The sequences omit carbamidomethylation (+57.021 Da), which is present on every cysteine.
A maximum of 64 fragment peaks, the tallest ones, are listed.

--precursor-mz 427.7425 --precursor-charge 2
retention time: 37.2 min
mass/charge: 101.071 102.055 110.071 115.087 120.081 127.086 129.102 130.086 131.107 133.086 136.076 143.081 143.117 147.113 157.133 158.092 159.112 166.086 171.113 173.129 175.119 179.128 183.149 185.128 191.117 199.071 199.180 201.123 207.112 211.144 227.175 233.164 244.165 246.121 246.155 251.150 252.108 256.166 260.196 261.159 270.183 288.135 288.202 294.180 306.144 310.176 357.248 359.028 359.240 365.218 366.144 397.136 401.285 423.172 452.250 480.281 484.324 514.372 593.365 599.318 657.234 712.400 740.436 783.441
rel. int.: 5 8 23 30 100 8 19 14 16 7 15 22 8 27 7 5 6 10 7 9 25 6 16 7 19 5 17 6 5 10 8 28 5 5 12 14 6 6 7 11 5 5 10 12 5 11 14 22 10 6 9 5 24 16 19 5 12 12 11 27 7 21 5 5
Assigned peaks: 147.113 y(1) +K, 294.180 y(2) +F, 365.218 y(3) +A, 452.250 y(4) +S, 599.318 y(5) +F, 712.400 y(6) +L, 783.441 y(7) +A, 143.081 b(2) +AA, 256.166 b(3) +L, 129.102 y(1)-H2O, 130.086 y(1)-NH3, 115.087 a(2), 288.135 internal-FSA-H2O, 306.144 internal-FSA, 120.081 imm F
Putative peptide: AALFSAFK (99%)
Modified residues: none; Chemical formula: C42H63N9O10; Calculated monoisotopic mass: 853.4698 Da; Error: +0.8 ppm; Intensity explained: 38%; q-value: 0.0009; Order not fixed by the main ion series: none

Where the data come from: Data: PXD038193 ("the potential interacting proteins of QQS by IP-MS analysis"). The analysed material came from Arabidopsis thaliana. Recorded for this sample: material: anthers; time: flower stage 12-15; genotype: QQS overexpression (35S:QQS-GFP); extract: anti-GFP immunoprecipitation. The enzyme used for digestion was trypsin. Fragmentation by HCD; spectra measured on LTQ.